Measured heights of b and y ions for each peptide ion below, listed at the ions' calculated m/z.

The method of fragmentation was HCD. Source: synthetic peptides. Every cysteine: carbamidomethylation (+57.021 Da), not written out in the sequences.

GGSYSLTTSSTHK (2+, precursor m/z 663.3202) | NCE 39
(115.05,43) <b2>, (147.11,121) <y1>, (202.08,368) <b3>,
(284.17,785) <y2>, (365.15,32) <b4>, (381.19,29) <y7^2+>,
(385.22,299) <y3>, (437.74,23) <y8^2+>, (452.18,66) <b5>,
(472.25,331) <y4>, (559.28,373) <y5>, (565.26,17) <b6>,
(606.30,14) <y11^2+>, (660.33,516) <y6>, (761.38,1000) <y7>,
(874.46,426) <y8>, (961.49,682) <y9>, (1124.56,62) <y10>

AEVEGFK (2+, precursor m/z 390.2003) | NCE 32
(147.11,375) <y1>, (201.09,661) <b2>, (290.16,14) <y5^2+>,
(294.18,242) <y2>, (300.16,19) <b3>, (351.20,803) <y3>,
(480.25,525) <y4>, (579.31,1000) <y5>, (708.36,262) <y6>

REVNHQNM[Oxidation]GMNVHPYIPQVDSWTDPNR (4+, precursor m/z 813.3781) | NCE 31
(175.12,93) <y1>, (286.15,22) <b2>, (318.66,62) <b5^2+>,
(382.69,191) <b6^2+>, (386.21,1000) <y3>, (439.71,104) <b7^2+>,
(499.26,74) <b4>, (501.24,94) <y4>, (513.23,94) <b8^2+>,
(521.90,235) <b13^3+>, (541.74,28) <b9^2+>, (554.25,102) <b14^3+>,
(602.29,248) <y5>, (607.26,49) <b10^2+>, (608.61,293) <b15^3+>,
(609.28,188) <y10^2+>, (636.32,165) <b5>, (646.30,310) <b16^3+>,
(657.81,238) <y11^2+>, (664.29,243) <b11^2+>, (713.82,296) <b12^2+>,
(721.34,98) <b18^3+>, (764.38,38) <b6>, (782.35,384) <b13^2+>,
(788.37,136) <y6>, (792.70,93) <b20^3+>, (830.88,40) <b14^2+>,
(844.41,31) <y14^2+>, (875.40,243) <y7>, (878.42,30) <b7>,
(912.41,185) <b15^2+>, (968.95,257) <b16^2+>, (990.43,311) <y8>,
(1081.50,62) <b18^2+>, (1089.50,138) <y9>, (1217.55,46) <y10>,
(1314.61,434) <y11>, (1426.63,36) <b12>, (1427.69,43) <y12>,
(1563.69,29) <b13>

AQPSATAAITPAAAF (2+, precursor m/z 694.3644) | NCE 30
(166.09,940) <y1>, (200.10,1000) <b2>, (237.12,654) <y2>,
(297.16,74) <b3>, (308.16,144) <y3>, (455.22,79) <b5>,
(476.25,950) <y5>, (577.30,822) <y6>, (627.31,183) <b7>,
(698.35,418) <b8>, (811.43,390) <b9>, (912.48,339) <b10>,
(1151.61,74) <b13>, (1222.64,76) <b14>